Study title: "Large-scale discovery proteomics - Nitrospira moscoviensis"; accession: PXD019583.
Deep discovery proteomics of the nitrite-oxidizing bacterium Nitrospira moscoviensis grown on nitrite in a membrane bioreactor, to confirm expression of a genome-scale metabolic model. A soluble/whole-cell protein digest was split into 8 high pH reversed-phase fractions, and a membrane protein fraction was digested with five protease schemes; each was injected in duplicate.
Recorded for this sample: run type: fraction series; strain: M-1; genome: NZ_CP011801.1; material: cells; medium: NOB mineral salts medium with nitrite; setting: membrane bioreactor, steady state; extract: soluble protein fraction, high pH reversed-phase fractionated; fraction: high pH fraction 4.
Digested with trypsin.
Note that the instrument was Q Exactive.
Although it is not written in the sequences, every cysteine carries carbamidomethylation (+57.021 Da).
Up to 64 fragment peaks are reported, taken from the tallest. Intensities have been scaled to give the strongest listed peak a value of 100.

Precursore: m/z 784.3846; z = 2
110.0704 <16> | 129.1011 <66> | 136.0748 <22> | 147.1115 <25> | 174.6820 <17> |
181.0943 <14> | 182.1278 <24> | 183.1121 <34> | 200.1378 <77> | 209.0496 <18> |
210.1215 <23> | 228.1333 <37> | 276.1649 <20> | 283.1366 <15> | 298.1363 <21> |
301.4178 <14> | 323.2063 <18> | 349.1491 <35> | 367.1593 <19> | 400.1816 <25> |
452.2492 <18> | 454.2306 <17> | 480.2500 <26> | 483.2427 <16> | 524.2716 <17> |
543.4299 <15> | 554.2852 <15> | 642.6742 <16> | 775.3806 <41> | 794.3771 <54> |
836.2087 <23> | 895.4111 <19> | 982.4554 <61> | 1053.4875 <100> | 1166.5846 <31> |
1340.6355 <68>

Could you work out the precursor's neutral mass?
Subtract 1.00728 from the m/z and multiply the result by 2: 1566.755 Da.

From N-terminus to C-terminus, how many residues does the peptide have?
It has 15 residues.

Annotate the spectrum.
276.1649 (y2), 794.3771 (y7), 895.4111 (y8), 982.4554 (y9), 1053.4875 (y10), 1166.5846 (y11), 1340.6355 (y13), 228.1333 (b2), 210.1215 (b2-18), 298.1363 (b3-17), 200.1378 (a2), 775.3806 (prec-18^2)

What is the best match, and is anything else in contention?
{"QVSSLASTGFGQETR": "near certain"}

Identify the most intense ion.
Peak m/z 1053.4875 -> y10: the last 10 residues (ASTGFGQETR), charge 1+.

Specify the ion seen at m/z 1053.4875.
That's y10 at m/z 1053.4875, in other words the last 10 residues (ASTGFGQETR), charge 1+.

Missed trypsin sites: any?
No.